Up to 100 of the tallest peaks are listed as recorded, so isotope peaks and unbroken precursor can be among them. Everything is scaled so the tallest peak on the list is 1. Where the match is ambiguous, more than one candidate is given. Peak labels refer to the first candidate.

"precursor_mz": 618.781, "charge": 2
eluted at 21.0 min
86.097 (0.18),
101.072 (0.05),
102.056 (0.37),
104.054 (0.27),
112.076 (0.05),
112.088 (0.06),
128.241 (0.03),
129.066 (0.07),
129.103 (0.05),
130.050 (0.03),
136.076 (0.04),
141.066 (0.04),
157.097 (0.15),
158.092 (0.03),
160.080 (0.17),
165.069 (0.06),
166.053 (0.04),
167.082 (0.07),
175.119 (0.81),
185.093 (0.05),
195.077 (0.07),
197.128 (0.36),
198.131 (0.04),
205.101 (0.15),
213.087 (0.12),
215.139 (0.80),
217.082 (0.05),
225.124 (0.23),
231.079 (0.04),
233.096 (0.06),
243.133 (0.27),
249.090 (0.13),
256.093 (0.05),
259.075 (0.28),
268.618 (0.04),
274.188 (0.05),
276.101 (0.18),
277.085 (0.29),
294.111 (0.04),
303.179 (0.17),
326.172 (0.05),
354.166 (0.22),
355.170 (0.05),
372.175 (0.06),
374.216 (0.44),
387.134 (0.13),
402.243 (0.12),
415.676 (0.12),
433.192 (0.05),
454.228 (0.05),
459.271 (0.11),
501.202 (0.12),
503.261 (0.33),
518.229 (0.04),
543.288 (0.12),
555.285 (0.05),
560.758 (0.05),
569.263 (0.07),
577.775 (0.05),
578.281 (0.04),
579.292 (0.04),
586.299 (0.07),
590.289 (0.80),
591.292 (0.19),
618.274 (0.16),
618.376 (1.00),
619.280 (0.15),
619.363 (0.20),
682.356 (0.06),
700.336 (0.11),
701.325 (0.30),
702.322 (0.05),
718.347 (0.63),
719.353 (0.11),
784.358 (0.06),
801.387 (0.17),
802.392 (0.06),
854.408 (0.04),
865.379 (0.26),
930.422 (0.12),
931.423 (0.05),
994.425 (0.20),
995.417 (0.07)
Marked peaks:
175.12 y1 +R
303.18 y2 +Q
374.22 y3 +A
503.26 y4 +E
590.29 y5 +S
718.35 y6 +Q
865.38 y7 +M[Oxidation]
433.19 y7^2+
994.43 y8 +E
243.13 b2 +EL
372.18 b3 +E
158.09 y1-NH3
700.34 y6-H2O
701.33 y6-NH3
801.39 y7-CH4SO
930.42 y8-CH4SO
225.12 b2-H2O
354.17 b3-H2O
501.20 b4-H2O
102.06 a1
215.14 a2
217.08 internal SE
249.09 internal EM[Oxidation]-CO
259.08 internal EM[Oxidation]-H2O
276.10 internal M[Oxidation]Q
277.09 internal EM[Oxidation]
518.23 internal LEM[Oxidation]Q
86.10 immonium L/I
101.07 immonium Q
104.05 immonium M
112.09 immonium R-NH3
355.17 b3-H2O 13C
591.29 y5 13C
702.32 y6-NH3 13C
719.35 y6 13C
802.39 y7-CH4SO 13C
931.42 y8-CH4SO 13C
Leading candidate: ELEM[Oxidation]QSEAQR - confident
Modified residues: oxidation on M4; Calculated monoisotopic mass: 1235.5452 Da; Matched intensity: 65%; Protein's organism: Paracoccus denitrificans; Measured neutral mass: 1235.547 Da

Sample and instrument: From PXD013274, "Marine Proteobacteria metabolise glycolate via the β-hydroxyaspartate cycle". Sample source (organism): Paracoccus denitrificans PD1222. Conditions of this sample: strain: PD1222; material: cells; time: mid-exponential phase; extract: SDS lysate, tryptic peptides (SP3). The peptides come from proteins digested with trypsin. Acquired on Q Exactive.